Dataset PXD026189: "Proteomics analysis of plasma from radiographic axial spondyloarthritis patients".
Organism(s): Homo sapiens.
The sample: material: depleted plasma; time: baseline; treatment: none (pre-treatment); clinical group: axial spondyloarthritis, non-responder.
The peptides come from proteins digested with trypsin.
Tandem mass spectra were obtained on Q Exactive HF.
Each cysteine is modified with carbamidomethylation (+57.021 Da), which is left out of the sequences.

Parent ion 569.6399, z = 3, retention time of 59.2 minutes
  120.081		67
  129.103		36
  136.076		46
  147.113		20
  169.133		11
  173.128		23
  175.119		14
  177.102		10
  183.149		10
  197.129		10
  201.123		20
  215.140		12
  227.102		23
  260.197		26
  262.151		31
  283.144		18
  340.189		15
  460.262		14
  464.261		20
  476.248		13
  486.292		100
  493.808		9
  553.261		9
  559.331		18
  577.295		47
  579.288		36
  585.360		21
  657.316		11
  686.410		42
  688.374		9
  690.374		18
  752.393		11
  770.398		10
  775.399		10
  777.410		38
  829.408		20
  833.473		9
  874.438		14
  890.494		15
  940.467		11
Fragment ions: 147.113 [y1], 260.197 [y2], 486.292 [y4], 585.360 [y5], 686.410 [y6], 833.473 [y7], 890.494 [y8], 460.262 [b4], 559.331 [b5], 688.374 [b6], 874.438 [b8], 129.103 [y1-18], 553.261 [b10-17^2+], 169.133 [int(VP-28)], 173.128 [int(TV-28)], 197.129 [int(VP)], 201.123 [int(TV)], 227.102 [int(PE)], 340.189 [int(PEI)], 120.081 [imm. F]
Potential peptides: {"M(ox)KALVEQ(deam)GFTVPEIK": "confident, 98%"}
Molecular formula: C77H127N17O24S
Error: +1.1 ppm
Matched intensity: 56%
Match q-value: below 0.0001
Protein: Apolipoprotein B-100 (APOB, P04114)
Location: 2577-2591
Organism: Homo sapiens
Precursor neutral mass: 1705.898 Da
Residues whose order the peaks leave open: M1-L4, P12-E13